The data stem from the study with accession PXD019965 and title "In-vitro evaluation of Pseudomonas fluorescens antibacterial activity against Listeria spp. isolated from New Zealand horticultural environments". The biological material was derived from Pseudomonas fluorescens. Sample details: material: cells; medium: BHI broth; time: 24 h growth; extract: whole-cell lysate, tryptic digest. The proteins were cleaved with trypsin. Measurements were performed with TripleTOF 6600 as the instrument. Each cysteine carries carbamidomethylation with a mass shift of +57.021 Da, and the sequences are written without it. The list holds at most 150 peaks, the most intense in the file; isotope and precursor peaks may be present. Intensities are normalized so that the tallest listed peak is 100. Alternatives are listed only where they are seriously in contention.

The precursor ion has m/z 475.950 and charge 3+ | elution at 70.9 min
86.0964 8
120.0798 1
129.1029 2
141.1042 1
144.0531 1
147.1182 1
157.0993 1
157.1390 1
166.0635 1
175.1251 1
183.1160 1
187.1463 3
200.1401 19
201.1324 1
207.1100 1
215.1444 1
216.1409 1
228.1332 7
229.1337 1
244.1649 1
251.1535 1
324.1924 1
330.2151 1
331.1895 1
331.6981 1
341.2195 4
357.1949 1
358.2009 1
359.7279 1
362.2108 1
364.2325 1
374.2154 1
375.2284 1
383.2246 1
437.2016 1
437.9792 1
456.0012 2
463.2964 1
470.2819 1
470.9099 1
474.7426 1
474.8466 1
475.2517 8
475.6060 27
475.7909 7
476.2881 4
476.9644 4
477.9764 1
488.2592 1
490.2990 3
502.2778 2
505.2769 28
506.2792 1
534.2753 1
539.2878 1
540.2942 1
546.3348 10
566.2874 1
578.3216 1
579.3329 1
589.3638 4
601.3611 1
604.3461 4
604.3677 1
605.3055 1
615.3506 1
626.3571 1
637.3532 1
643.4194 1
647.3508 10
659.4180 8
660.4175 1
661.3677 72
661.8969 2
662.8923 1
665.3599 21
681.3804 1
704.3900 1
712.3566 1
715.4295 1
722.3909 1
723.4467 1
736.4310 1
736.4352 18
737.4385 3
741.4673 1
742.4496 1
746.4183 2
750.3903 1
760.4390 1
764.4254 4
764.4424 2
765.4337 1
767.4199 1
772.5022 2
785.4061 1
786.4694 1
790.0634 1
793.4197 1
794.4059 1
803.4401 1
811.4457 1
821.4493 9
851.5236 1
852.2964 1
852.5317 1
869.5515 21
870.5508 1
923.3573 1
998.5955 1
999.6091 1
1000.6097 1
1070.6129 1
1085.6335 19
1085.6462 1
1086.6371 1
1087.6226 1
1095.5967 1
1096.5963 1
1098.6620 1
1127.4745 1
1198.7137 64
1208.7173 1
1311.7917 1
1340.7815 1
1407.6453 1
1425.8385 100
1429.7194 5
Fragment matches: 546.3348 y5 | 659.4180 y6 +L | 330.2151 y6 2+ | 772.5022 y7 +L | 869.5515 y8 +P | 998.5955 y9 +E | 1085.6335 y10 +S | 1198.7137 y11 +L | 1311.7917 y12 +L | 228.1332 b2 +NL | 341.2195 b3 +L | 767.4199 b7 | 129.1029 y1-H2O | 852.5317 y8-NH3 | 324.1924 b3-NH3 | 539.2878 b5-H2O | 200.1401 a2 | 470.2819 precursor-NH3 3+ | 1425.8385 precursor | 86.0964 immonium L/I | 660.4175 y6 isotope | 870.5508 y8 isotope | 1086.6371 y10 isotope
Call: NLLSEPLLATARK (almost certain, 99%)
Mods: none
Elemental formula: C63H112N18O19
Intensity explained: 48%
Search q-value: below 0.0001
Protein: Bifunctional polymyxin resistance protein ArnA (arnA, C3KAD2)
Position in protein: 88-100
Measured neutral mass: 1424.828 Da
Order taken from the database: A9-K13